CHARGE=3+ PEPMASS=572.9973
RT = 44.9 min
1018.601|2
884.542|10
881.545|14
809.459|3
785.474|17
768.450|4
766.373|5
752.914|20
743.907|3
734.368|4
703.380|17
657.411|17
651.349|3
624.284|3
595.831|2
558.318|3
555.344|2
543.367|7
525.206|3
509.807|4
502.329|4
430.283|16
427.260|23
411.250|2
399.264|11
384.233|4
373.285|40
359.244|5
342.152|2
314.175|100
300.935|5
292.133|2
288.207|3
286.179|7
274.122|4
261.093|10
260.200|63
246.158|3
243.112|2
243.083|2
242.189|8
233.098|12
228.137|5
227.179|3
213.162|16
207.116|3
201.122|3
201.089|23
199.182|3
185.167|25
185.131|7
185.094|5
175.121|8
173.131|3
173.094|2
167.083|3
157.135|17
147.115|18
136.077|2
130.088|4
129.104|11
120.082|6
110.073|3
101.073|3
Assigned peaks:
ion	m/z
y1	175.121
y3	411.250
y4	558.318
y7	881.545
y8	1018.601
y8^2+	509.807
y10^2+	595.831
y12^2+	703.380
y13^2+	752.914
y14^2+	809.459
b2	213.162
b4	399.264
y6-NH3^2+	384.233
y11-NH3^2+	651.349
y13-H2O^2+	743.907
a2	185.167
immonium Q	101.073
immonium H	110.073
immonium F	120.082
Interpretation: VLVSQGDHPLLFHVR
P(correct): 99%
Next best: -
Elemental formula: C79H125N23O20
Calculated mass: 1715.9471 Da
Backbone bonds with an ion: 10 of 14
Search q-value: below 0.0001
Precursor neutral mass: 1715.970 Da
Order not shown by the fragments: G6-D7, P9-L11, H13-V14
Another precursor seems to contribute: EMVQNIAALR [z=2] - b2 261.093, y2 288.207, y3 359.244, y4 430.283, y5 543.367, y6 657.411, y7 785.474, y8 884.542

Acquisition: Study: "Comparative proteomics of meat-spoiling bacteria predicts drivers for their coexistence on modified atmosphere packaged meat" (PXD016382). Sample details: material: bacterial cells; medium: meat simulation medium; time: exponential growth phase. Proteolysis: trypsin. The mass spectrometer used was Q Exactive HF-X, with HCD as the fragmentation method.